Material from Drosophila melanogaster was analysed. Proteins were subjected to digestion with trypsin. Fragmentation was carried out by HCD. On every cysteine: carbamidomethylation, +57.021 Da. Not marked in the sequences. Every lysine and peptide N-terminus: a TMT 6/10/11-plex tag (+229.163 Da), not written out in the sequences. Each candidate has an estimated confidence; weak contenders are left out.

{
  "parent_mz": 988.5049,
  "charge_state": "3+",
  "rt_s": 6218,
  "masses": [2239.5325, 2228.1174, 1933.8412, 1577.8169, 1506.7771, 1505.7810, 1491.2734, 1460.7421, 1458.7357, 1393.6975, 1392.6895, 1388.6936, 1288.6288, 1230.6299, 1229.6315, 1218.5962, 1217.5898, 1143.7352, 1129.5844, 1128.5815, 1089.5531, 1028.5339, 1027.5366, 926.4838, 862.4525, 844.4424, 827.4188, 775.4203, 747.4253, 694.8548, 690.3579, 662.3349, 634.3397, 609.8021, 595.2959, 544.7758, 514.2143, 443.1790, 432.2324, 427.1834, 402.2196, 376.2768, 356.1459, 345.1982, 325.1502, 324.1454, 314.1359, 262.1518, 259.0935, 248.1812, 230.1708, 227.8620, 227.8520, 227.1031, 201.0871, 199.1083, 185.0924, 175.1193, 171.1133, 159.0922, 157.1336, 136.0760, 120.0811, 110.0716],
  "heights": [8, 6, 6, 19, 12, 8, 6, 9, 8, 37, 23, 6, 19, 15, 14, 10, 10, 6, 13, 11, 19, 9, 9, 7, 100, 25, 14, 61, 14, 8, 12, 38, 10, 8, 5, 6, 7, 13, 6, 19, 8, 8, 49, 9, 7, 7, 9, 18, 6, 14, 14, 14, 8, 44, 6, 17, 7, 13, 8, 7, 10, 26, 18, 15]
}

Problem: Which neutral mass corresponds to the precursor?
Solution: The value is 2962.493 Da, the product of (m/z − 1.00728) and 3.

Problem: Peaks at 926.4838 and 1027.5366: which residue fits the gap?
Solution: Taking the difference yields 101.0528, in agreement with threonine (T), residue mass 101.0477.

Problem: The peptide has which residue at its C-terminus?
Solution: Arginine, written R.

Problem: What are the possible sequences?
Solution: DGPYISPEEAVAIYTTTVHWLESR (prob. 99%)

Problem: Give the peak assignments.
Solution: 110.0716 = immonium H, 136.0760 = immonium Y, 159.0922 = immonium W, 171.1133 = internal AV, 175.1193 = y1, 185.0924 = internal SP, 199.1083 = internal PE-CO, 201.0871 = internal EA, 227.1031 = internal PE, 230.1708 = cleaved tag, 259.0935 = internal EE, 262.1518 = y2, 314.1359 = internal SPE, 324.1454 = internal HW, 345.1982 = b1, 356.1459 = internal PEE, 402.2196 = b2, 427.1834 = internal PEEA, 443.1790 = internal SPEE, 634.3397 = a4, 662.3349 = b4, 690.3579 = y5, 747.4253 = a5, 775.4203 = b5, 827.4188 = y6, 844.4424 = b6-H2O, 862.4525 = b6, 926.4838 = y7, 1027.5366 = y8, 1028.5339 = y8 13C, 1128.5815 = y9, 1129.5844 = y9 13C, 1217.5898 = b9, 1218.5962 = b9 13C, 1229.6315 = y10, 1230.6299 = b20²⁺, 1288.6288 = b10, 1392.6895 = y11, 1393.6975 = y11 13C, 1458.7357 = b12, 1505.7810 = y12, 1506.7771 = y12 13C

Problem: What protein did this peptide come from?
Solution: Pre-mRNA-processing-splicing factor 8 (Prp8, A1Z8U0), residues 857 to 880.

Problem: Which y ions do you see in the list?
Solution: y1, y2, y5, y6, y7, y8, y9, y10, y11 and y12.

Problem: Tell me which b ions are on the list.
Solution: b1, b2, b4, b5, b6, b9, b10, b12 and b20.

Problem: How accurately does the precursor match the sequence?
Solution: A theoretical m/z of 988.5045 puts the error at +0.4 ppm.